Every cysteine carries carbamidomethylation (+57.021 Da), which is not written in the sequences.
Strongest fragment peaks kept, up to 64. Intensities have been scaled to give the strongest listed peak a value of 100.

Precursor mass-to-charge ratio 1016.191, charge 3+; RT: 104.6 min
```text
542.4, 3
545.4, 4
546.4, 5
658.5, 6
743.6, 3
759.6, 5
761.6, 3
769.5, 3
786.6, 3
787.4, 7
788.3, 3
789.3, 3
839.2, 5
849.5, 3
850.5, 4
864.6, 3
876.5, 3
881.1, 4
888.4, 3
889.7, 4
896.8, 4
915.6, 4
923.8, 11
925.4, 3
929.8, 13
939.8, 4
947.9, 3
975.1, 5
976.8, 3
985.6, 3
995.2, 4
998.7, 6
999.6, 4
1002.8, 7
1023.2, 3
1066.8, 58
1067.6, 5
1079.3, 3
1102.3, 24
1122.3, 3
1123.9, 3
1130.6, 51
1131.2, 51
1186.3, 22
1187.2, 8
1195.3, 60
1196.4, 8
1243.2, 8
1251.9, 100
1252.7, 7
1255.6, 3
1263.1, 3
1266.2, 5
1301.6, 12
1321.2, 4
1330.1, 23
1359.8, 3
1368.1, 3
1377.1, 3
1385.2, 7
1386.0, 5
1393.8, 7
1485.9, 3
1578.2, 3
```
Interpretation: FIQGVIEGASPASNVTSHQLEELELNQK[Label:13C(6)15N(2)] (confidence 90%)
Chemical formula: C126[13C]6H212N34[15N]2O46
Calculated mass: 3045.5498 Da
Share of listed intensity explained: 66%
Cleavages seen: 10 of 27
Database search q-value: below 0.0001
Species: Staphylococcus aureus
Observed mass: 3045.551 Da
Residues the ladder does not order: F1-I2, P11-T16, S17-K28
Ions assigned: 1251.9 = y10 or y23^2; 1195.3 = y22^2; 1066.8 = y19^2; 1130.6 = y21^2; 1102.3 = y20^2; 1330.1 = y25^2; 1186.3 = y22-H2O^2; 929.8 = y26^3; 1301.6 = y24^2; 923.8 = y26-H2O^3; 1393.8 = y26^2; 787.4 = b7; 1002.8 = b10; 658.5 = b6; 915.6 = b9; 545.4 = b5; 985.6 = b10-NH3; 1023.2 = y18^2; 769.5 = b7-H2O; 864.6 = y7-NH3; 788.3 = b7 13C; 786.6 = b16^2

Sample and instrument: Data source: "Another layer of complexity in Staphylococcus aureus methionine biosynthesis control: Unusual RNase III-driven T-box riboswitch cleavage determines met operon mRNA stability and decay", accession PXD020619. Source species: Staphylococcus aureus subsp. aureus str. Newman. Enzymatic digestion was performed using trypsin. Acquired with CID fragmentation. Fragment m/z values are accurate only to about 0.5.